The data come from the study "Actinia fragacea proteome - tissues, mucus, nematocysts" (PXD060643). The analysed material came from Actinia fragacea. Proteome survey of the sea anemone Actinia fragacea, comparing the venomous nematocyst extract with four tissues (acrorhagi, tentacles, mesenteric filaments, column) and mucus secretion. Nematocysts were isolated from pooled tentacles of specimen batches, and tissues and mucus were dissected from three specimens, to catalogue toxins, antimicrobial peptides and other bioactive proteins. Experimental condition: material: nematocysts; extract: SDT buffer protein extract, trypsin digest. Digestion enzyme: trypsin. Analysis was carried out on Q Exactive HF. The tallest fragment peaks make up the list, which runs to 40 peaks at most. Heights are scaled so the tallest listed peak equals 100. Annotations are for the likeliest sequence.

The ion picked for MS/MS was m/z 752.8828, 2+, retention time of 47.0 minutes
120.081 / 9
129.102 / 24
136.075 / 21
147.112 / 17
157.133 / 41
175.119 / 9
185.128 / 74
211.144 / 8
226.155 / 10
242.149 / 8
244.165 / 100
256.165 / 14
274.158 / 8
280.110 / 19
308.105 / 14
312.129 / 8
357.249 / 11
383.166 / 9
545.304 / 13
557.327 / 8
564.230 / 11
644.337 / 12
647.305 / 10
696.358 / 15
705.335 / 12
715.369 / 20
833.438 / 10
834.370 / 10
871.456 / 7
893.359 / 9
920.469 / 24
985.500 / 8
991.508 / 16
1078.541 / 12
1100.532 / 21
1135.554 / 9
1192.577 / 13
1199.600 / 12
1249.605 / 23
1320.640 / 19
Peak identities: 120.081 -> imm(F) | 129.102 -> y1-H2O | 147.112 -> y1 | 157.133 -> a2 | 185.128 -> b2 | 211.144 -> IP internal | 226.155 -> y2-H2O | 244.165 -> y2 | 256.165 -> b3 | 357.249 -> y3 | 557.327 -> y5 | 833.438 -> y7 | 920.469 -> y8 | 991.508 -> y9 | 1078.541 -> y10 | 1135.554 -> y11 | 1192.577 -> y12 | 1249.605 -> y13 | 1320.640 -> y14
Match: LAAGGGSASFEEAIPK [confident]
Mods: none; Chemical formula: C66H105N17O23; Precursor mass error: -3.9 ppm; Explained intensity: 63%; Bonds covered: 12 of 15; Source protein: Aspartyl aminopeptidase (LOC116295452, A0A6P8HRV8); Position in protein: 328-343; Precursor neutral mass: 1503.751 Da